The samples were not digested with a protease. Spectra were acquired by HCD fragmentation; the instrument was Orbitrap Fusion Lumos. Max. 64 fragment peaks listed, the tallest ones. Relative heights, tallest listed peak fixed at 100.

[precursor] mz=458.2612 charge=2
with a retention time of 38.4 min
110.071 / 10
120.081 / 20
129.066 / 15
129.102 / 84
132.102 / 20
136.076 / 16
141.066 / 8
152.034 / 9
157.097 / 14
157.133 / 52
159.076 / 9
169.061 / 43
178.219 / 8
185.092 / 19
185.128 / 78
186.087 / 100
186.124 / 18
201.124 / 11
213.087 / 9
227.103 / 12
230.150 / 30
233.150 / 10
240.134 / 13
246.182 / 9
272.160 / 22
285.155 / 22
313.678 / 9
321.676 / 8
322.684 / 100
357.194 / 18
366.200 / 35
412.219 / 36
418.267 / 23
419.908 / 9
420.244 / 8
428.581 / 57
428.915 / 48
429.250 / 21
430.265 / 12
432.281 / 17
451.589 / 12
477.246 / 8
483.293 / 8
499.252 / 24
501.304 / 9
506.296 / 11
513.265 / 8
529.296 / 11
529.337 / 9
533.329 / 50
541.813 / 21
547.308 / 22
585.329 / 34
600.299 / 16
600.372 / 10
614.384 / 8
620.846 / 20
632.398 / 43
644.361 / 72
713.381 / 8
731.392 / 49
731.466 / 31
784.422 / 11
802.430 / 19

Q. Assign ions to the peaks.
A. 132.102 [y1], 157.133 [a2], 185.128 [b2], 201.124 [y4-NH3 2+], 233.150 [y2], 272.160 [b3], 313.678 [y6-H2O 2+], 322.684 [y6 2+], 357.194 [y7-H2O 2+], 366.200 [y7 2+], 412.219 [internal PEGK], 418.267 [y4], 513.265 [internal PEGKT], 529.296 [y5-H2O], 547.308 [y5], 644.361 [y6], 713.381 [y7-H2O], 731.392 [y7], 784.422 [b8], 802.430 [y8]

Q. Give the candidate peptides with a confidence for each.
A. LASPEGKTL
Probability: 0.99
Also possible: n/a
Apparently also in the isolation window: GQVVTKTAL (2+), giving 186.087 [b2], 285.155 [b3], 432.281 [y4], 533.329 [y5], 632.398 [y6], 731.466 [y7]